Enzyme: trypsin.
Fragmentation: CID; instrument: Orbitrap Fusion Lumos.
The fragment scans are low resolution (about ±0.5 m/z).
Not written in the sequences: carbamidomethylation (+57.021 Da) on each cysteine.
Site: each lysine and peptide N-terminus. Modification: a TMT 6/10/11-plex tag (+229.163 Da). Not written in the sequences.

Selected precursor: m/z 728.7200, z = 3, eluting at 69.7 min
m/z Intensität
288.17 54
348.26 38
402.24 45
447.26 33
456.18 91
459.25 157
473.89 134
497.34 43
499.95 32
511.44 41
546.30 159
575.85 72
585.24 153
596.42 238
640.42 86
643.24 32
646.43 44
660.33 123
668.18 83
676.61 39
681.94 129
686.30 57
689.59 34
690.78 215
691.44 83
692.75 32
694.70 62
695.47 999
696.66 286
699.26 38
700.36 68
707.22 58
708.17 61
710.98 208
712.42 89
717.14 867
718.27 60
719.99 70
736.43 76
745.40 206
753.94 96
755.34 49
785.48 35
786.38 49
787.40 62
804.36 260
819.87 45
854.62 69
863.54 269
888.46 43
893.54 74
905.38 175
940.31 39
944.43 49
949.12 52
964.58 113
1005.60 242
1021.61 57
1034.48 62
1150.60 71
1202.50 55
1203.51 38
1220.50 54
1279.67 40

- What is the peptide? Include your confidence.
  GPIVVPTAGEETSGNSGNLR
Probability: 99%
Close rivals: none found

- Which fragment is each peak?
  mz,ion
288.17,y2
402.24,y3
459.25,y4
497.34,b3
546.30,y5
575.85,b10²⁺
596.42,b4
640.42,b11²⁺
646.43,y13²⁺
660.33,y6
681.94,b12-H2O²⁺
690.78,b12²⁺
695.47,b5
696.66,b5 isotope
699.26,y7-H2O
700.36,y7-NH3
717.14,y7
718.27,y7 isotope
745.40,y15²⁺
753.94,b14-H2O²⁺
787.40,y8-NH3
804.36,y8
819.87,b15²⁺
863.54,b16²⁺
888.46,y9-NH3
893.54,b7
905.38,y9
949.12,b18²⁺
964.58,b8
1005.60,b19²⁺
1021.61,b9
1034.48,y10
1150.60,b10
1202.50,y12-H2O
1220.50,y12
1279.67,b11

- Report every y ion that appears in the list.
  y2, y3, y4, y5, y6, y7, y8, y9, y10, y12, y13 and y15.

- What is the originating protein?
  Cytosolic carboxypeptidase 1 (AGTPBP1, Q9UPW5), residues 454 to 473.

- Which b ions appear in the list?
  b3, b4, b5, b7, b8, b9, b10, b11, b12, b15, b16, b18 and b19.

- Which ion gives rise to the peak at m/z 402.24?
  Peak m/z 402.24 -> y3: the last 3 residues (NLR), charge 1+.